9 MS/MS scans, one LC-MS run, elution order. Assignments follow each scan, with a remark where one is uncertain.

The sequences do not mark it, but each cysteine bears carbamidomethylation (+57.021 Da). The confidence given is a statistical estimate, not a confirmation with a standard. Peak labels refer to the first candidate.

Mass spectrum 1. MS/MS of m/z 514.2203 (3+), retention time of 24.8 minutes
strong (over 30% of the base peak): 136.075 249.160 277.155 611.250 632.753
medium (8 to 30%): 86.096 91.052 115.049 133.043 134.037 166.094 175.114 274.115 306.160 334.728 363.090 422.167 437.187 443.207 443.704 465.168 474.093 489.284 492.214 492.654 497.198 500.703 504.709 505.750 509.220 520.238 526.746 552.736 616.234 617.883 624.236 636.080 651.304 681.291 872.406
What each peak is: 306.160 = y2 | 509.220 = y8(2+) | 552.736 = y9(2+) | 632.753 = y10(2+) | 277.155 = b2 | 437.187 = b3 | 500.703 = y8-NH3(2+) | 624.236 = y10-NH3(2+) | 249.160 = a2 | 86.096 = Imm-L/I | 133.043 = Imm-C(cam) | 136.075 = Imm-Y
Likeliest peptide: YICSDCGK[Carbamyl]AHMR, 0.35

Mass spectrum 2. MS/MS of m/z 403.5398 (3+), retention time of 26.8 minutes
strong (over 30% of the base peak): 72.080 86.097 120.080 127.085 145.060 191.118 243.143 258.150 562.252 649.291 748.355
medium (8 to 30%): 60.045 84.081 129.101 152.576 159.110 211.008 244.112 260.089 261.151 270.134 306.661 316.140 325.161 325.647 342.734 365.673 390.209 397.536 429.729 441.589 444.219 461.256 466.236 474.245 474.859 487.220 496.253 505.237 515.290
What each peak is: 390.209 = y3 | 505.237 = y4 | 562.252 = y5 | 649.291 = y6 | 748.355 = y7 | 461.256 = b4 | 487.220 = y4-H2O | 244.112 = y4-H2O(2+) | 316.140 = y6-H2O(2+) | 365.673 = y7-H2O(2+) | 444.219 = b4-NH3 | 191.118 = a2 | 397.536 = p-H2O(3+) | 145.060 = internal SG | 243.143 = internal AK[Carbamyl] | 260.089 = internal SGD | 60.045 = Imm-S | 72.080 = Imm-V | 120.080 = Imm-F
Likeliest peptide: AFAK[Carbamyl]VSGDTNR, 0.45; else [Carbamyl]-AFAKVSGDTNR, 0.40
Same sequence; the site is what is uncertain.

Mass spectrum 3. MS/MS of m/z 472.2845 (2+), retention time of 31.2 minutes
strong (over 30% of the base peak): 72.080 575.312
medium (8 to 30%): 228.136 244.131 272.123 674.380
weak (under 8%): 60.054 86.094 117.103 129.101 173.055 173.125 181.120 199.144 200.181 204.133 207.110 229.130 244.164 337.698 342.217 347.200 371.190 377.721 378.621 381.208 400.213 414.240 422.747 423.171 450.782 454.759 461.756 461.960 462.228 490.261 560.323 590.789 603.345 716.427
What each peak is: 204.133 = y2 | 490.261 = y4 | 603.345 = y5 | 674.380 = y6 | 337.698 = y6(2+) | 129.101 = y1-H2O | 86.094 = Imm-L/I
Likeliest peptide: RLAIK[Carbamyl]DGK, 0.20; else RLAIKDGK[Carbamyl], 0.15
Same sequence; the site is what is uncertain.

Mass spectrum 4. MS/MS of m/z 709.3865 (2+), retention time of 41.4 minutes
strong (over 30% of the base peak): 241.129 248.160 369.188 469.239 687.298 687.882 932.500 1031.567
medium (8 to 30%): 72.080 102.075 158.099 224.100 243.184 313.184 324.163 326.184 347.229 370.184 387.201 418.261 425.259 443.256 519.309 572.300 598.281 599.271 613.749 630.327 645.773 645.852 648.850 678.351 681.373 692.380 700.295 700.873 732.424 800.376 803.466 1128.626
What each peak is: 248.160 = y2 | 347.229 = y3 | 418.261 = y4 | 519.309 = y5 | 732.424 = y7 | 803.466 = y8 | 932.500 = y9 | 1031.567 = y10 | 387.201 = b4 | 800.376 = b8 | 369.188 = b4-H2O | 469.239 = b5-NH3 | 598.281 = b6-NH3 | 700.873 = p-NH3(2+) | 72.080 = Imm-V
Likeliest peptide: GASK[Carbamyl]VEANVTAVTK, 0.85

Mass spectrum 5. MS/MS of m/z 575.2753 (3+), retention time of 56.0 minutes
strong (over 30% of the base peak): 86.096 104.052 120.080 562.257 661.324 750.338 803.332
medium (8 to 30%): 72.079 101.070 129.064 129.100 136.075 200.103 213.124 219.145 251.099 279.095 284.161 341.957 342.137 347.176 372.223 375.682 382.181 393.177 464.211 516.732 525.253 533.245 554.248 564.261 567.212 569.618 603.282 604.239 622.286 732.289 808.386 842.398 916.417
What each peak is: 562.257 = y5 | 661.324 = y6 | 808.386 = y7 | 200.103 = b2 | 732.289 = b7 | 803.332 = b8 | 916.417 = b9 | 101.070 = a1 | 72.079 = Imm-V | 86.096 = Imm-L/I | 120.080 = Imm-F
Likeliest peptide: QAICGSDALFVN[Deamidated]GSQR, 0.70; else QAICGSDALFVNGSQ[Deamidated]R, 0.10
Same sequence; the site is what is uncertain.

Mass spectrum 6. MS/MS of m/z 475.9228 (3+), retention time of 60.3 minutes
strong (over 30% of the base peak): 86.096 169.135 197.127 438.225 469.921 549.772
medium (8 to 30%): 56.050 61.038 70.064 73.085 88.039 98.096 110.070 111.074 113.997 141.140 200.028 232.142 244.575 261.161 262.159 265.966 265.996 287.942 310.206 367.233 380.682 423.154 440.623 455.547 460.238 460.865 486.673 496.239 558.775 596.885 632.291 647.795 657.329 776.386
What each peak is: -
Likeliest peptide: unassigned

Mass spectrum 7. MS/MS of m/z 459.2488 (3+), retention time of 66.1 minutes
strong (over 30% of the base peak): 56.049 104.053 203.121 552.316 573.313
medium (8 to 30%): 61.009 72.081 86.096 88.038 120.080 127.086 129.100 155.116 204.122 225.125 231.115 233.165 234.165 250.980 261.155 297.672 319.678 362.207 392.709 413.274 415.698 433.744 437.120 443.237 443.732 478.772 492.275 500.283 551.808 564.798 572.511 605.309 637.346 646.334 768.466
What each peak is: 637.346 = y5 | 392.709 = y6(2+) | 443.237 = y7(2+) | 573.313 = y9(2+) | 231.115 = b2 | 564.798 = y9-NH3(2+) | 203.121 = a2 | 362.207 = internal FLT | 72.081 = Imm-V | 86.096 = Imm-L/I | 104.053 = Imm-M | 120.080 = Imm-F | 204.122 = a2 M+1
Likeliest peptide: MVFLTFHGK[Carbamyl]PR, 0.35

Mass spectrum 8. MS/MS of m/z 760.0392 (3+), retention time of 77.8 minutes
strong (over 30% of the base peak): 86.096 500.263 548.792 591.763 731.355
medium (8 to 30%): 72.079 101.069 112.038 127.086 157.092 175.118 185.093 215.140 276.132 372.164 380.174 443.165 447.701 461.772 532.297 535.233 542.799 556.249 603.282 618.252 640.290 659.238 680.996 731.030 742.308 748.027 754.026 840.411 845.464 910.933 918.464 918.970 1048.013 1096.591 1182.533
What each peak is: 175.118 = y1 | 845.464 = y7 | 500.263 = y9(2+) | 1096.591 = y10 | 548.792 = y10(2+) | 918.464 = y17(2+) | 731.030 = y20(3+) | 185.093 = b2 | 1182.533 = b11 | 754.026 = p-H2O(3+) | 86.096 = Imm-L/I | 918.970 = y17(2+) M+1
Likeliest peptide: SPEEFSGEILAPPGLQETAQR, carrying a sodium ion in place of a proton (+21.982 Da) at an undetermined site, 0.40

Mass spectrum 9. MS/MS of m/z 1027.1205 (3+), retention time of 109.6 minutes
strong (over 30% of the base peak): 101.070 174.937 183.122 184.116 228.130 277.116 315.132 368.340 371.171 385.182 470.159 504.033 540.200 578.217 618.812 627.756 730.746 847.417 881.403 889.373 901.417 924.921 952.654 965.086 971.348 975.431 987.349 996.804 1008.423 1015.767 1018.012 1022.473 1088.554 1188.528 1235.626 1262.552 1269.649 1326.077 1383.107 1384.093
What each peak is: 847.417 = y8 | 1088.554 = y11 | 1235.626 = y12 | 1188.528 = y23(2+) | 1326.077 = y25(2+) | 1383.107 = y26(2+) | 315.132 = b3 | 901.417 = y9-NH3 | 540.200 = b5-NH3 | 101.070 = Imm-Q
Likeliest peptide: DAQNQFDNAVEAFEGGEFGLASNLAEDAK + a sodium ion in place of a proton (+21.982 Da) (site open), 0.40

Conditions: The specimen is from Haloferax mediterranei ATCC 33500. Sample details: strain: R-4 (ATCC 33500); material: membrane fraction (detergent micelles); genotype: wild type; treatment: anaerobic with 50 mM nitrate (denitrifying); time: 6 days anaerobic incubation; medium: 20% salt water with 0.5% yeast extract; extract: Triton X-100 solubilised membrane proteins; method: reversed-phase peptide LC, positive ESI QTOF, Auto MS/MS. Enzymatic digestion was performed using trypsin. Fragmentation: CID.